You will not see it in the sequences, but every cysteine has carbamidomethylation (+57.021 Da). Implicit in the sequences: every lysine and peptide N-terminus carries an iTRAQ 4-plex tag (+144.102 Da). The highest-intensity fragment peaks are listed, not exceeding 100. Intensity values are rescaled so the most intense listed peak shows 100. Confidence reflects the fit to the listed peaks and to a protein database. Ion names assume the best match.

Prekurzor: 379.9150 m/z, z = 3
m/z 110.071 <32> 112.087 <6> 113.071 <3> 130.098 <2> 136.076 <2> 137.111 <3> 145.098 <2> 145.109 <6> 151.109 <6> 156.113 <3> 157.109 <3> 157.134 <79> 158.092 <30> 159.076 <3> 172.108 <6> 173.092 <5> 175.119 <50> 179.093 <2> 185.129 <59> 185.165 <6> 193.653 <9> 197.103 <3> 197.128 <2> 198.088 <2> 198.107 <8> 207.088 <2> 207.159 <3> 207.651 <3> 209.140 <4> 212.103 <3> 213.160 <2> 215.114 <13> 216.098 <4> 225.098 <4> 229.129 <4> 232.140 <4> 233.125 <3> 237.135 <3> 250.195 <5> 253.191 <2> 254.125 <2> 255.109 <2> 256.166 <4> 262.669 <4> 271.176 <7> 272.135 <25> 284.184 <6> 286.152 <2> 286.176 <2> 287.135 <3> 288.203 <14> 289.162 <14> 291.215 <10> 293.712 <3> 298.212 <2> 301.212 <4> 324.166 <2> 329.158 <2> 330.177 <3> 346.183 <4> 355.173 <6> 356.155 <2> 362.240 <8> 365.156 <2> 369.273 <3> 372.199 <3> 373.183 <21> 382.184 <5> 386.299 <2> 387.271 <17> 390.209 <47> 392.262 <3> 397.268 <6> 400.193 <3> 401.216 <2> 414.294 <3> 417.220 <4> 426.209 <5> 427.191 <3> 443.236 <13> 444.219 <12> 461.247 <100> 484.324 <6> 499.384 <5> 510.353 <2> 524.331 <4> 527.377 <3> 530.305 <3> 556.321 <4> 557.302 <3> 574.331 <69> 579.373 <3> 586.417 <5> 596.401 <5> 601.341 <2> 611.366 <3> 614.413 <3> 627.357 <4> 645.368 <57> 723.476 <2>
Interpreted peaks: 175.119 [y1], 288.203 [y2], 387.271 [y3], 524.331 [y4], 262.669 [y4^2], 611.366 [y5], 301.212 [b1], 151.109 [b1^2], 414.294 [b2], 207.651 [b2^2], 527.377 [b3], 614.413 [b4], 157.109 [y1-H2O], 158.092 [y1-NH3], 271.176 [y2-NH3], 397.268 [b2-NH3], 510.353 [b3-NH3], 596.401 [b4-H2O], 386.299 [a2], 499.384 [a3], 586.417 [a4], 324.166 [int(SHV)], 110.071 [immonium H], 112.087 [immonium R-NH3], 145.109 [cleaved tag]
Rank 1: RLISHVIR
Posterior probability: 99%
Not ruled out: none found
Modifications: only the fixed ones
Formula: C48[13C]3H92N17[15N]O11
Theoretical neutral mass: 1136.7264 Da
Precursor error: -2.8 ppm
Share of listed intensity explained: 23%
Cleavages seen: 7 of 7
Order taken from the database: none

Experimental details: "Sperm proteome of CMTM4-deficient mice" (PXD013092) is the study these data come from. The sample was prepared from Mus musculus. Experimental condition: material: sperm; itraq mix: Cmtm4 knockout and wild type. Digestion of the proteins employed trypsin. The mass spectrometer used for acquisition was Q Exactive.